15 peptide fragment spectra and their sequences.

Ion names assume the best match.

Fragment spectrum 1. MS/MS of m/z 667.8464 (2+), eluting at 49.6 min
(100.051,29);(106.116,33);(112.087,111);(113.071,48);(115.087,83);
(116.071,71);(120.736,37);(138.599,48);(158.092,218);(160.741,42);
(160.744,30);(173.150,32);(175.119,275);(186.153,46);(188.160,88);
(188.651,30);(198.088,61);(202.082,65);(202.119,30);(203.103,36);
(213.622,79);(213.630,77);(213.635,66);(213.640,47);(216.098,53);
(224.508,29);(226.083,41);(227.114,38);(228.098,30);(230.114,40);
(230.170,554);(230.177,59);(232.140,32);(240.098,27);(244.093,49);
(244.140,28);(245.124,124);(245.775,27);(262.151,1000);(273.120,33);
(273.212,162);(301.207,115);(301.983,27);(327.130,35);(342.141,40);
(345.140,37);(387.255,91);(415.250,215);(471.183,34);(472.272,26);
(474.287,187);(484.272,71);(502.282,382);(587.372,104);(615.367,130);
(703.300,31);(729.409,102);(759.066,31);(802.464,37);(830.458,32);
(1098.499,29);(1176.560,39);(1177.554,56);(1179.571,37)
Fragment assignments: y1 +R at 175.119, y2 +S at 262.151, b1 +[TMT6plex]-A at 301.207, b2 +N at 415.250, b3 +S at 502.282, b4 +I at 615.367, b5 +N at 729.409, b6 +T at 830.458, y1-NH3 at 158.092, y2-H2O at 244.140, y2-NH3 at 245.124, y6-NH3 at 703.300, b3-H2O at 484.272, a1 at 273.212, a2 at 387.255, a3 at 474.287, a4 at 587.372, a6 at 802.464, int(NT-H2O) at 198.088, int(NS) at 202.082, int(TQ-CO) at 202.119, int(NT) at 216.098, int(TQ) at 230.114, int(QD) at 244.093, int(TQD-H2O) at 327.130, int(TQD) at 345.140, imm R-NH3 at 112.087, intact tag at 230.170
Sequence: [TMT6plex]-ANSINTQDSR
Certainty: 99%

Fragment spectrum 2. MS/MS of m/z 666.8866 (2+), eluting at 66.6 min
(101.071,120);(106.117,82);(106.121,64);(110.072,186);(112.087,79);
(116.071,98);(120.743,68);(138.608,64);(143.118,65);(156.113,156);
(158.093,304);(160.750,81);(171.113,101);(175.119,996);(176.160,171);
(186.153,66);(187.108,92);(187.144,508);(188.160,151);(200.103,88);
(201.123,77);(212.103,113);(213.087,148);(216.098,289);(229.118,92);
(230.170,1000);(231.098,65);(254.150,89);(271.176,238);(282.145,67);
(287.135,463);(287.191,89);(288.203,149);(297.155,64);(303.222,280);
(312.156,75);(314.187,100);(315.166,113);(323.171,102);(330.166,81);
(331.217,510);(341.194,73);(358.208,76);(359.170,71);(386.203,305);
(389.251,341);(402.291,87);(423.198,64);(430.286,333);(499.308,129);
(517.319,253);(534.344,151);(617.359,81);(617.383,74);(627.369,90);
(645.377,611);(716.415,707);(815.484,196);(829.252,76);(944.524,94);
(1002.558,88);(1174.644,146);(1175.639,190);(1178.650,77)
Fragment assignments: y1 +R at 175.119, y2 +I at 288.203, y3 +T at 389.251, y5 +VE at 617.359, y9 at 1002.558, b1 +[TMT6plex]-T at 331.217, b2 +V at 430.286, b3 +S at 517.319, b4 +Q at 645.377, b5 +A at 716.415, b6 +V at 815.484, b7 +E at 944.524, y1-NH3 at 158.093, y2-NH3 at 271.176, b3-H2O at 499.308, b4-H2O at 627.369, a1 at 303.222, a2 at 402.291, a4 at 617.383, int(AV-CO) at 143.118, int(AV) at 171.113, int(VS) at 187.108, int(QA) at 200.103, int(VE-CO) at 201.123, int(ET-H2O) at 213.087, int(SQ) at 216.098, int(VE) at 229.118, int(ET) at 231.098, int(SQA) at 287.135, int(VSQ-H2O) at 297.155, int(VET-H2O) at 312.156, int(VSQ) at 315.166, int(VET) at 330.166, int(VSQA) at 386.203, imm Q at 101.071, imm R-NH3 at 112.087, intact tag at 230.170
Sequence: [TMT6plex]-TVSQAVETIR
Certainty: 99%

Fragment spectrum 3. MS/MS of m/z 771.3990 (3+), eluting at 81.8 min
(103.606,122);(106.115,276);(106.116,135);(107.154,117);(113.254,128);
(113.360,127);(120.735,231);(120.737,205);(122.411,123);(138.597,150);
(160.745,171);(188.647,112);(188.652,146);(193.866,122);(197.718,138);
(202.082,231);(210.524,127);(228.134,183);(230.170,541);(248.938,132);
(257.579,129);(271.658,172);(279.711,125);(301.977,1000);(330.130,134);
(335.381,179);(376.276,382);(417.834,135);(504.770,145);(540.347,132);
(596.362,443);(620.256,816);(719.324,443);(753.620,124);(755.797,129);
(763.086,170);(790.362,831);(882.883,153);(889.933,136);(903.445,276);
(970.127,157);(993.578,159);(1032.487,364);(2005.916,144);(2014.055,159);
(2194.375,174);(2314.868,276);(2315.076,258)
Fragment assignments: y1 +K[TMT6plex] at 376.276, y3 +GY at 596.362, b3 +[TMT6plex]-DC[Carbamidomethyl]D at 620.256, b4 +V at 719.324, b5 +A at 790.362, b6 +L at 903.445, b7 +E at 1032.487, intact tag at 230.170
Sequence: [TMT6plex]-DC[Carbamidomethyl]DVALELNSDLAAGYK[TMT6plex]
Certainty: 90%

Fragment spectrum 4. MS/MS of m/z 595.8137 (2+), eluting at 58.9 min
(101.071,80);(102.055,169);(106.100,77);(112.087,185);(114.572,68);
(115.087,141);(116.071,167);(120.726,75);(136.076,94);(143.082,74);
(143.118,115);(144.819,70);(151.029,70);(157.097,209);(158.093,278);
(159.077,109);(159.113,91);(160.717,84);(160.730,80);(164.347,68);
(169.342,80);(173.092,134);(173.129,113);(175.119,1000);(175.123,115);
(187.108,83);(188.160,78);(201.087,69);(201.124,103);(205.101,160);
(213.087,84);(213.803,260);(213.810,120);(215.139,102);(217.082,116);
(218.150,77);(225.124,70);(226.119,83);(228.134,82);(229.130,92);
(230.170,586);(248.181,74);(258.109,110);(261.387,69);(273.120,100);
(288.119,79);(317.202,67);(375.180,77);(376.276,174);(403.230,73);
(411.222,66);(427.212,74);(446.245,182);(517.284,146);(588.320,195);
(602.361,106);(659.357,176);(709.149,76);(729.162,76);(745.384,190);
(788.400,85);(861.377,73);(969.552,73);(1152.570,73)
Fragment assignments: y1 +R at 175.119, y3 +LD at 403.230, y7 at 745.384, b2 +[TMT6plex]-TD at 446.245, b3 +A at 517.284, b4 +A at 588.320, b5 +A at 659.357, b6 +E at 788.400, y1-NH3 at 158.093, y2-NH3 at 273.120, int(DAA) at 258.109, imm E at 102.055, imm R-NH3 at 112.087, intact tag at 230.170
Sequence: [TMT6plex]-TDAAAELDR
Certainty: 99%

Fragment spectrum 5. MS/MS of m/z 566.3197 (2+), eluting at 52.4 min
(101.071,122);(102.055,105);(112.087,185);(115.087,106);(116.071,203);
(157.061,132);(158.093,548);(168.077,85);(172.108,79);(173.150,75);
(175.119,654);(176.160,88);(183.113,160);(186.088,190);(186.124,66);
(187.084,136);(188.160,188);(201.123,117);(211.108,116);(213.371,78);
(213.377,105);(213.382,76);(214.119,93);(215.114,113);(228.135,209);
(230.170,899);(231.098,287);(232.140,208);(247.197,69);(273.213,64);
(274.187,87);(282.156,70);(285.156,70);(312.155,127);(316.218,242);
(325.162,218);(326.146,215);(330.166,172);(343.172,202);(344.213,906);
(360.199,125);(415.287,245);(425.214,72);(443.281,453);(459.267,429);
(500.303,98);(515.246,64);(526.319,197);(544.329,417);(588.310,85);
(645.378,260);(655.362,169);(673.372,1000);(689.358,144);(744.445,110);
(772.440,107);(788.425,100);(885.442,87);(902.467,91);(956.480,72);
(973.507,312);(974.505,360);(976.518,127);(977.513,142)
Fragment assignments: y1 +R at 175.119, y2 +G at 232.140, y3 +Q at 360.199, y4 +V at 459.267, y5 +E at 588.310, y6 +T at 689.358, y7 +V at 788.425, b1 +[TMT6plex]-N at 344.213, b2 +V at 443.281, b3 +T at 544.329, b4 +E at 673.372, b5 +V at 772.440, y1-NH3 at 158.093, y2-NH3 at 215.114, y3-NH3 at 343.172, b3-H2O at 526.319, b4-H2O at 655.362, a1 at 316.218, a2 at 415.287, a4 at 645.378, a5 at 744.445, int(VT-H2O) at 183.113, int(QG) at 186.088, int(VT) at 201.123, int(VQ) at 228.135, int(TE) at 231.098, int(VQG) at 285.156, int(VTE-H2O) at 312.155, int(VTE) at 330.166, imm Q at 101.071, imm E at 102.055, imm R-NH3 at 112.087, intact tag at 230.170
Sequence: [TMT6plex]-NVTEVQGR
Certainty: 99%

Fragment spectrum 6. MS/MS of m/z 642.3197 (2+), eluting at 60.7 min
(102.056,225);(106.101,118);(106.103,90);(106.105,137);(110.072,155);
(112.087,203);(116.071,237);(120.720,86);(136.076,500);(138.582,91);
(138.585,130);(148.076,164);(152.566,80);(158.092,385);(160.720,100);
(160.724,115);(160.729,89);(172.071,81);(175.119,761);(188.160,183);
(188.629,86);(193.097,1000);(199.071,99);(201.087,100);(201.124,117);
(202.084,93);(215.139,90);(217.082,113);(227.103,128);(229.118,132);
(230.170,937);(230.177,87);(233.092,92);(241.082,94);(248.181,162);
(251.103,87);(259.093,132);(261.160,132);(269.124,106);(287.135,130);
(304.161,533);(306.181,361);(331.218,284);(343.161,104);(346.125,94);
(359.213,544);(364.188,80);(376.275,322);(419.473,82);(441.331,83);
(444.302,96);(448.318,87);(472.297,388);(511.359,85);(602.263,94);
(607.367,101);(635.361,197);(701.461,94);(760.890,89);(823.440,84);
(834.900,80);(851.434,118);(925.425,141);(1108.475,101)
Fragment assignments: y1 +R at 175.119, y2 +E at 304.161, y7 at 925.425, b1 +[TMT6plex]-E at 359.213, b2 +L at 472.297, b3 +Y at 635.361, b5 +SE at 851.434, y1-NH3 at 158.092, y2-NH3 at 287.135, a1 at 331.218, a2 at 444.302, a3 at 607.367, a5 at 823.440, int(SEE) at 346.125, int(LYS) at 364.188, imm E at 102.056, imm R-NH3 at 112.087, imm Y at 136.076, intact tag at 230.170
Sequence: [TMT6plex]-ELYSEEER
Certainty: 98%

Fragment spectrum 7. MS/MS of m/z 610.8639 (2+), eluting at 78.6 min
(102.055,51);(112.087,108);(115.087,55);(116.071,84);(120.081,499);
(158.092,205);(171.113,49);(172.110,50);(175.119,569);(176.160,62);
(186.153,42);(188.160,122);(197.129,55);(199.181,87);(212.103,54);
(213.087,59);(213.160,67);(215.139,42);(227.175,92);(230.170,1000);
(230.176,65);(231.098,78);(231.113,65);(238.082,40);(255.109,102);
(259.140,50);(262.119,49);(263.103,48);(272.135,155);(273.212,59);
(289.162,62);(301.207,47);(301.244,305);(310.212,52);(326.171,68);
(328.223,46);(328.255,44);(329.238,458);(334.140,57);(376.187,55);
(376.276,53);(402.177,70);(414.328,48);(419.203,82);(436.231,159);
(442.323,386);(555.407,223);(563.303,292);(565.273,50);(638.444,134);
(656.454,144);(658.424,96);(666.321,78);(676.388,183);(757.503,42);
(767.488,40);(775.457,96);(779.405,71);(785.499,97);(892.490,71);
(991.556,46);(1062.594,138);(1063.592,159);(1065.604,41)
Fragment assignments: y1 +R at 175.119, y2 +N at 289.162, y3 +F at 436.231, y4 +E at 565.273, y5 +T at 666.321, y6 +L at 779.405, y7 +I at 892.490, b1 +[TMT6plex]-V at 329.238, b2 +I at 442.323, b3 +L at 555.407, b4 +T at 656.454, b5 +E at 785.499, y1-NH3 at 158.092, y2-NH3 at 272.135, y3-NH3 at 419.203, b4-H2O at 638.444, b5-H2O at 767.488, a1 at 301.244, a2 at 414.328, a5 at 757.503, int(LT-H2O) at 197.129, int(IL-CO) at 199.181, int(TE-H2O) at 213.087, int(LT) at 215.139, int(IL) at 227.175, int(TE) at 231.098, int(FN) at 262.119, int(ILT-H2O) at 310.212, int(ILT) at 328.223, imm E at 102.055, imm R-NH3 at 112.087, imm F at 120.081, intact tag at 230.170
Sequence: [TMT6plex]-VILTEFNR
Certainty: 99%

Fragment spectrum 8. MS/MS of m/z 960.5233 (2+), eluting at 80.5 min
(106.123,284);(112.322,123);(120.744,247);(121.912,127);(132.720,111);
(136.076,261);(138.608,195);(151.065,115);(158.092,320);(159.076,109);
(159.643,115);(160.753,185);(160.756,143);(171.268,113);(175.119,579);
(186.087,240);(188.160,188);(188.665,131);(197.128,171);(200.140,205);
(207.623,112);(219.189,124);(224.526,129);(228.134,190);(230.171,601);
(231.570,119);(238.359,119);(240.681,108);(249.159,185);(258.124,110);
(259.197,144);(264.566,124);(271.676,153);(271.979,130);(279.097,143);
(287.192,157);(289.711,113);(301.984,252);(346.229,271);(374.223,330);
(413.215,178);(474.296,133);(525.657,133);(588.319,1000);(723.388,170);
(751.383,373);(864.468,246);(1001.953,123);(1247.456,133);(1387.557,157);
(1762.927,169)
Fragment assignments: y1 +R at 175.119, b1 +[TMT6plex]-G at 287.192, b2 +S at 374.223, b4 +VD at 588.319, b5 +Y at 751.383, b6 +I at 864.468, y1-NH3 at 158.092, a1 at 259.197, a2 at 346.229, a5 at 723.388, int(INAN) at 413.215, imm Y at 136.076, intact tag at 230.171
Sequence: [TMT6plex]-GSVDYINANLVQLER
Certainty: 90%

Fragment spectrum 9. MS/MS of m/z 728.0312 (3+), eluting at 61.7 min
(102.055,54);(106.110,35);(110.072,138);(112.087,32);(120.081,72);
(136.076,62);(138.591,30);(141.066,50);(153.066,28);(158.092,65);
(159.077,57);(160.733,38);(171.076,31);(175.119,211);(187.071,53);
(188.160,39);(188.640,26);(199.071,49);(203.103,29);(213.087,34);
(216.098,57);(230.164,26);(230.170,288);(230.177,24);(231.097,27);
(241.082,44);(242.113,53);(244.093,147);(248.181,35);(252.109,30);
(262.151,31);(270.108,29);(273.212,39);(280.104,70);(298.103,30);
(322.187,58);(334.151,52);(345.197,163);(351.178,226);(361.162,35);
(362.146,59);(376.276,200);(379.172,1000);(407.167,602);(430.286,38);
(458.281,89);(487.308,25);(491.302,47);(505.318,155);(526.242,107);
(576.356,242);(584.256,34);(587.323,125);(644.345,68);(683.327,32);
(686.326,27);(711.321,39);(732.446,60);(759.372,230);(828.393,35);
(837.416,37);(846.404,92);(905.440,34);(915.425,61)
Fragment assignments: y1 +K[TMT6plex] at 376.276, y1(2+) at 188.640, y2 +E at 505.318, y3 +A at 576.356, y5 +GV at 732.446, b1 +[TMT6plex]-D at 345.197, b2 +I at 458.281, b3 +E at 587.323, b4 +G at 644.345, b5 +D at 759.372, b6 +S at 846.404, y2-H2O at 487.308, b6-H2O at 828.393, b7-H2O at 915.425, a2 at 430.286, imm E at 102.055, intact tag at 230.170
Sequence: [TMT6plex]-DIEGDSSTGTEEGVAEK[TMT6plex]
Certainty: 99%

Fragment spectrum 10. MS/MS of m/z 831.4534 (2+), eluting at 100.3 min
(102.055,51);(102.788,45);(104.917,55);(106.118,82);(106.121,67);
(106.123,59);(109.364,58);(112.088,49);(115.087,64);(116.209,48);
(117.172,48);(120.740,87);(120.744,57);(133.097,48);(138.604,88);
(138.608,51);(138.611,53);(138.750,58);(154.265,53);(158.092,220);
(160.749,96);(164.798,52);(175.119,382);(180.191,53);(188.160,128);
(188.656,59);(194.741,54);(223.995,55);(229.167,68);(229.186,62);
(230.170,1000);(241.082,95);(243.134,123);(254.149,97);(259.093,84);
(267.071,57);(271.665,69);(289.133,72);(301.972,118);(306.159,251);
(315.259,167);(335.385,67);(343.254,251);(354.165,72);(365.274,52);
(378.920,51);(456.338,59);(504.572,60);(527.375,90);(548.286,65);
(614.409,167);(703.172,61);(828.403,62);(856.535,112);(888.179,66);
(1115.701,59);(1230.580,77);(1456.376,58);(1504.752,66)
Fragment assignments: y1 +R at 175.119, y2 +M at 306.159, y4 +LE at 548.286, b1 +[TMT6plex]-I at 343.254, b2 +L at 456.338, b3 +A at 527.375, b4 +S at 614.409, b6 +LE at 856.535, y1-NH3 at 158.092, y2-NH3 at 289.133, a1 at 315.259, imm E at 102.055, imm R-NH3 at 112.088, intact tag at 230.170
Sequence: [TMT6plex]-ILASLEEELEMR
Certainty: 99%

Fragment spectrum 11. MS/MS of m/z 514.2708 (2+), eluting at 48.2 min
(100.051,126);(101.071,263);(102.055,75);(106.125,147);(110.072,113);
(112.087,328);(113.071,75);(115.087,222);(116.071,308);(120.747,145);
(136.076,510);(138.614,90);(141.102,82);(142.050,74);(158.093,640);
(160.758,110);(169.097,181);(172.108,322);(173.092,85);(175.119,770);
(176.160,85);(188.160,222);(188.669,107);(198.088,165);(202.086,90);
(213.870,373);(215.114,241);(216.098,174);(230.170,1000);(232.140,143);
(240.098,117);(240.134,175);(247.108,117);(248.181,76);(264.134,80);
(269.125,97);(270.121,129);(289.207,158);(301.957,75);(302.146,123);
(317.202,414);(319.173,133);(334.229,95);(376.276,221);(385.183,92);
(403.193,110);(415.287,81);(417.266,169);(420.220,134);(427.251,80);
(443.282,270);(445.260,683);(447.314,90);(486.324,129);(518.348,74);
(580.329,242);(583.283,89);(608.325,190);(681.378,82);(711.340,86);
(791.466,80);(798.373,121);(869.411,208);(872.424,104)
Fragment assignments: y1 +R at 175.119, y2 +G at 232.140, y3 +S at 319.173, y4 +T at 420.220, y5 +Y at 583.283, y6 +Q at 711.340, b1 +[TMT6plex]-S at 317.202, b2 +Q at 445.260, b3 +Y at 608.325, y1-NH3 at 158.093, y2-NH3 at 215.114, y3-NH3 at 302.146, y4-NH3 at 403.193, b2-H2O at 427.251, a1 at 289.207, a2 at 417.266, a3 at 580.329, imm Q at 101.071, imm R-NH3 at 112.087, imm Y at 136.076, intact tag at 230.170
Sequence: [TMT6plex]-SQYTSGR
Certainty: 99%

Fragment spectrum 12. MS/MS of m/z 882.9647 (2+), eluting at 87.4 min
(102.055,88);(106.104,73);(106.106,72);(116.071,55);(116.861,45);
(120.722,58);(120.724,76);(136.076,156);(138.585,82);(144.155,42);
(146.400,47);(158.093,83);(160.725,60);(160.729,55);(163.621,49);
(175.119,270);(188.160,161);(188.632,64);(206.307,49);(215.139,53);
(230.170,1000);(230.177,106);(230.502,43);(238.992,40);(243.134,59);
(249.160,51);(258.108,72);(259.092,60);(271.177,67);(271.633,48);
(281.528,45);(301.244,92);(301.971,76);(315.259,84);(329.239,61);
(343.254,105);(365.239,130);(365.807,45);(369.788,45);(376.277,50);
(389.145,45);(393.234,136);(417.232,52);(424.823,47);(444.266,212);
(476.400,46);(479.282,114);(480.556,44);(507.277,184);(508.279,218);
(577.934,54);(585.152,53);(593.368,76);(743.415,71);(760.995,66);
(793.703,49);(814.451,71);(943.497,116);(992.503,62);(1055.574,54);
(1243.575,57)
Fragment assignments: y1 +R at 175.119, b1 +[TMT6plex]-V at 329.239, b2 +D at 444.266, b5 +LEG at 743.415, b6 +A at 814.451, b7 +E at 943.497, y1-NH3 at 158.093, y2-NH3 at 271.177, a1 at 301.244, int(EGA) at 258.108, imm E at 102.055, imm Y at 136.076, intact tag at 230.170
Sequence: [TMT6plex]-VDLEGAELEEYLR
Certainty: 99%

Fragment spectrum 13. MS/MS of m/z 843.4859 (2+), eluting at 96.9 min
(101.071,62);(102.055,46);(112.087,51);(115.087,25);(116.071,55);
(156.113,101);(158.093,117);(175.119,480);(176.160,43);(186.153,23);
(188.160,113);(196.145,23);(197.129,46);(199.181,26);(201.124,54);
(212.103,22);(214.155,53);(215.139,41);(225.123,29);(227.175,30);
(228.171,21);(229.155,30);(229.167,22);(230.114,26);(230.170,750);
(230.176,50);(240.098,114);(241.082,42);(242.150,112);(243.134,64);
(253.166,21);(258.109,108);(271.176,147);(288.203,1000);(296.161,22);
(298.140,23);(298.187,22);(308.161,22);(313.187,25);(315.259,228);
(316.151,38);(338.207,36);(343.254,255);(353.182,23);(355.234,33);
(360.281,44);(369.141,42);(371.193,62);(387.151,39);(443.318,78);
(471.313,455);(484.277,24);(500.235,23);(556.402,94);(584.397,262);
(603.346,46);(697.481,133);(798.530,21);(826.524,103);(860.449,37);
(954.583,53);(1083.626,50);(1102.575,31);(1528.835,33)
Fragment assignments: y1 +R at 175.119, y2 +L at 288.203, y5 +ISD at 603.346, y7 +QE at 860.449, y9 +LE at 1102.575, b1 +[TMT6plex]-L at 343.254, b2 +Q at 471.313, b3 +L at 584.397, b4 +L at 697.481, b5 +E at 826.524, b6 +Q at 954.583, b7 +E at 1083.626, y1-NH3 at 158.093, y2-NH3 at 271.176, a1 at 315.259, a2 at 443.318, a3 at 556.402, a5 at 798.530, int(LL-CO) at 199.181, int(IS) at 201.124, int(QL-CO) at 214.155, int(LE-CO) at 215.139, int(LE-H2O) at 225.123, int(LL) at 227.175, int(EQ-CO) at 230.114, int(EQ-H2O) at 240.098, int(QL) at 242.150, int(LE) at 243.134, int(EQ) at 258.109, int(ISD-H2O) at 298.140, int(ISD) at 316.151, int(LEQ-H2O) at 353.182, int(QLL) at 355.234, int(EQE-H2O) at 369.141, int(LEQ) at 371.193, int(EQE) at 387.151, int(QLLE) at 484.277, int(LEQE) at 500.235, imm Q at 101.071, imm E at 102.055, imm R-NH3 at 112.087, intact tag at 230.170
Sequence: [TMT6plex]-LQLLEQEISDLR
Certainty: 99%

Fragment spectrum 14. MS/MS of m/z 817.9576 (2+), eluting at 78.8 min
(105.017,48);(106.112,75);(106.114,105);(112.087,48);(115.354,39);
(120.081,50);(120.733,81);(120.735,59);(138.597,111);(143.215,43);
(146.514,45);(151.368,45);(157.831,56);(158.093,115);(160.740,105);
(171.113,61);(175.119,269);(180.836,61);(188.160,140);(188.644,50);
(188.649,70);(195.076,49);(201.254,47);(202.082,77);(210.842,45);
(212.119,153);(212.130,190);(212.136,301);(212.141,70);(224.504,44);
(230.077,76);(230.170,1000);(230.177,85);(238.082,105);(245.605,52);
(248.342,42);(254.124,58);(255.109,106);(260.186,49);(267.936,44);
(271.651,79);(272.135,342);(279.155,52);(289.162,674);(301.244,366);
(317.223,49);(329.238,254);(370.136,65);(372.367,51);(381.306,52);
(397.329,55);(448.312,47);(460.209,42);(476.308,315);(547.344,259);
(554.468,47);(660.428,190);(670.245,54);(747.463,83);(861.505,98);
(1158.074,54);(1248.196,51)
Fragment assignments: y1 +R at 175.119, y2 +N at 289.162, b1 +[TMT6plex]-V at 329.238, b2 +F at 476.308, b3 +A at 547.344, b4 +L at 660.428, b5 +S at 747.463, b6 +N at 861.505, y1-NH3 at 158.093, y2-NH3 at 272.135, a1 at 301.244, a2 at 448.312, int(VA) at 171.113, int(SN) at 202.082, int(DN) at 230.077, imm R-NH3 at 112.087, imm F at 120.081, intact tag at 230.170
Sequence: [TMT6plex]-VFALSNVATVDNR
Certainty: 99%

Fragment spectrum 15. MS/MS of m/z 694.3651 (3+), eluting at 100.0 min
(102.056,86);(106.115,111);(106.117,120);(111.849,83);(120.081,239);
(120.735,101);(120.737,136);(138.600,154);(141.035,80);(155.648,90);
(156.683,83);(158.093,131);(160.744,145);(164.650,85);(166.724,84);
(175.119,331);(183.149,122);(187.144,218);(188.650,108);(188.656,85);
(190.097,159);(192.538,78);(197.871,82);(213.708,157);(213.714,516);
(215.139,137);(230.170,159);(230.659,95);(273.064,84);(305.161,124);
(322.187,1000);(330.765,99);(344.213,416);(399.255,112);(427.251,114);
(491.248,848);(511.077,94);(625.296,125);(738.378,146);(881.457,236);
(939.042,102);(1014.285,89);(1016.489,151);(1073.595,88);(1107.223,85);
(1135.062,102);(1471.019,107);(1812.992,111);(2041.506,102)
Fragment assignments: y1 +R at 175.119, y2 +F at 322.187, y5 +STD at 625.296, y6 +I at 738.378, b1 +[TMT6plex]-N at 344.213, b2 +M[Oxidation] at 491.248, b7 at 1016.489, y1-NH3 at 158.093, y2-NH3 at 305.161, b2-CH4SO at 427.251, b6-CH4SO at 881.457, int(IT-CO) at 187.144, int(IT) at 215.139, imm E at 102.056, imm F at 120.081, intact tag at 230.170
Sequence: [TMT6plex]-NM[Oxidation]PLEDAITLISTDFR
Certainty: 90%

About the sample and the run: The biological source of the sample is Drosophila melanogaster. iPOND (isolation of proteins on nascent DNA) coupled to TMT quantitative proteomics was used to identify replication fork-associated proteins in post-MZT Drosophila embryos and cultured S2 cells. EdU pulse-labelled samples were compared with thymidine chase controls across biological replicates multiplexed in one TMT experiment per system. Conditions of this sample: material: whole embryos; time: 3-5 h after egg laying (post-MZT); extract: iPOND streptavidin pull-down of EdU-labelled nascent chromatin; multiplexed conditions: EdU pulse and thymidine chase replicates. Digestion enzyme: trypsin. Peptides were fragmented with HCD.